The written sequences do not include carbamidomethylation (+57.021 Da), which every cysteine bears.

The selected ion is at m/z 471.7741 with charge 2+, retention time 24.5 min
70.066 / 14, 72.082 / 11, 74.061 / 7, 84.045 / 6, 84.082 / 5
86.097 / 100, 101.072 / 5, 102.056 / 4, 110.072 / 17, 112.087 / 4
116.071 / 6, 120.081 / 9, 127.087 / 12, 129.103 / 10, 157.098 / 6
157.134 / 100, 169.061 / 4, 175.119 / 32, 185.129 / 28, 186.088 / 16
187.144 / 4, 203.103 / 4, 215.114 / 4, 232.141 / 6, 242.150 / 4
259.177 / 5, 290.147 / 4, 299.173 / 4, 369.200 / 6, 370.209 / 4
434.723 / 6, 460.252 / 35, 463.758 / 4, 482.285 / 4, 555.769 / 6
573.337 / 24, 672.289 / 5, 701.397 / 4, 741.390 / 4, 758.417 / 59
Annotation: 175.119: y1 +R, 290.147: y2 +D, 460.252: y4 +GL, 573.337: y5 +I, 701.397: y6 +Q, 758.417: y7 +G, 185.129: b2 +AI, 242.150: b3 +G, 370.209: b4 +Q, 741.390: y7-NH3, 157.134: a2, 186.088: int GQ, 299.173: int IGQ, 84.045: Q-NH3 immonium, 86.097: L/I immonium, 101.072: Q immonium, 112.087: R-NH3 immonium
Candidate sequences: {"AIGQIGLDR": "high, 99%"}
PTMs: none
Chemical formula: C40H71N13O13
Monoisotopic mass: 941.5294 Da
Error: +4.5 ppm
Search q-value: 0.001
Species: Candidatus Nitrospira
Observed mass: 941.534 Da

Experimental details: The sample was taken from Candidatus Nitrospira inopinata. The proteins were cleaved with trypsin. Run on Q Exactive HF, fragmented with HCD.